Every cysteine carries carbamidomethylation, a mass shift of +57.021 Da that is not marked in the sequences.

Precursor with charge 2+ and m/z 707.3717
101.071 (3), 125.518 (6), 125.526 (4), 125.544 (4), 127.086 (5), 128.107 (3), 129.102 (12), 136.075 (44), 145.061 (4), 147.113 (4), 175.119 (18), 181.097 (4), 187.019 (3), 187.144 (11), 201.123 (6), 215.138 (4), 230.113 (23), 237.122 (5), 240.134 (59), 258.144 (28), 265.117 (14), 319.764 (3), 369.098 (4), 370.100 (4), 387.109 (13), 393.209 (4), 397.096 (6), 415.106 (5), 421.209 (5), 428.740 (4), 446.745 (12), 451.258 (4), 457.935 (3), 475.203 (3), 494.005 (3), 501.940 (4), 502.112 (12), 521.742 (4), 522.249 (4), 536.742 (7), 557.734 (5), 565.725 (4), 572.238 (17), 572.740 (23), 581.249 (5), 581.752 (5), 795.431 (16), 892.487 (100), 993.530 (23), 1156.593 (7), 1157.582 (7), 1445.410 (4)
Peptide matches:
- [+43.0058]-TIYTPGSTVLYR	90%
Modified residues: carbamylation on the N-terminus | Formula: C64H100N16O20 | Calculated mass: 1412.7300 Da | Precursor mass error: -0.8 ppm | Explained intensity: 61% | Backbone bonds with an ion: 7 of 11 | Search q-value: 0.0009 | Order not fixed by the main ion series: G6-V9, L10-Y11
Ion assignments: [(136.08, "Y immonium"), (145.06, "b1"), (175.12, "y1"), (201.12, "internal-TV"), (237.12, "internal-YT-CO"), (240.13, "b2-H2O"), (258.14, "b2"), (265.12, "internal-YT"), (393.21, "a3"), (421.21, "b3"), (446.75, "y8++"), (451.26, "y3"), (522.25, "b4"), (795.43, "y7"), (892.49, "y8"), (993.53, "y9"), (1156.59, "y10")]

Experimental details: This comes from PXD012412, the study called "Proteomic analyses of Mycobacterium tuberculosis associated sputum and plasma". The study covers Mycobacterium tuberculosis and Homo sapiens. Sample details: material: blood plasma; extract: FASP tryptic digest. The digesting enzyme was trypsin. Mass spectrometer Q Exactive, fragmentation HCD.